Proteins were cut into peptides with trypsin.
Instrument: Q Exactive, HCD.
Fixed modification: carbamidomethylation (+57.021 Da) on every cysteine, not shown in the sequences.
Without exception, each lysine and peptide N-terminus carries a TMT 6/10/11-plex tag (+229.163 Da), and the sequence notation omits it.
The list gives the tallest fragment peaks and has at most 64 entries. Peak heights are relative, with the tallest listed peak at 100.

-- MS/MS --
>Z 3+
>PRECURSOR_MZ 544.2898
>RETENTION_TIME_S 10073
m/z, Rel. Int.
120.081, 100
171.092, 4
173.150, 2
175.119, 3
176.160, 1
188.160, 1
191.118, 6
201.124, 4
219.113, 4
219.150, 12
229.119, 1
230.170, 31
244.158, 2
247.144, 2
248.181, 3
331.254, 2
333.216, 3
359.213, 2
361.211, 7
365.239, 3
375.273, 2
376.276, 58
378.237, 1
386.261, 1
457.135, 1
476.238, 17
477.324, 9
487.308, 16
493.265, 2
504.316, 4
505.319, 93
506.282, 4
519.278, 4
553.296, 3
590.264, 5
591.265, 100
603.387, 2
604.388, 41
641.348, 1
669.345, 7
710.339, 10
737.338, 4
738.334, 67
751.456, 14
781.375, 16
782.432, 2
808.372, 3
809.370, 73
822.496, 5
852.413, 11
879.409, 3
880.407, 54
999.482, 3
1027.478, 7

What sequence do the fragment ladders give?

Converting the precursor at m/z 544.2898 (3+) to neutral mass gives 1629.848 Da.

y series, C-terminal residue first, counted from water plus a proton (19.018):
y1 376.276: +357.258 = K(+229.16)
y2 505.319: +129.043 = E
y3 604.388: +99.069 = V
y4 751.456: +147.068 = F
y5 822.496: +71.040 = A
Difference between MH+ and the last y ion: 808.36 = an unresolved gap

From the N-terminus, the b series, with one proton (1.007) as its origin:
b1 361.211: +360.204 = M with the terminal +229.16
b2 476.238: +115.027 = D
b3 591.265: +115.027 = D
b4 738.334: +147.069 = F
b5 809.370: +71.036 = A
b6 880.407: +71.037 = A
b7 1027.478: +147.071 = F
Remaining mass between the last b ion and MH+ - H2O: 585.37 = an unresolved gap

The peptide comes out as MDDFAAFVEK, calculated mass 1629.848 Da.

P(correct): 99%
Assigned peaks: 120.081 [imm. F] | 591.265 [b3] | 505.319 [y2] | 809.370 [b5] | 738.334 [b4] | 376.276 [y1] | 880.407 [b6] | 604.388 [y3] | 230.170 [whole tag] | 476.238 [b2] | 781.375 [a5] | 487.308 [y2-H2O] | 751.456 [y4] | 219.150 [int. FV-CO] | 852.413 [a6] | 710.339 [a4] | 1027.478 [b7] | 361.211 [b1] | 191.118 [int. FA-CO] | 822.496 [y5] | 201.124 [int. VE-CO] | 219.113 [int. FA] | 333.216 [a1] | 999.482 [a7] | 244.158 [y2-H2O^2] | 247.144 [int. FV] | 229.119 [int. VE]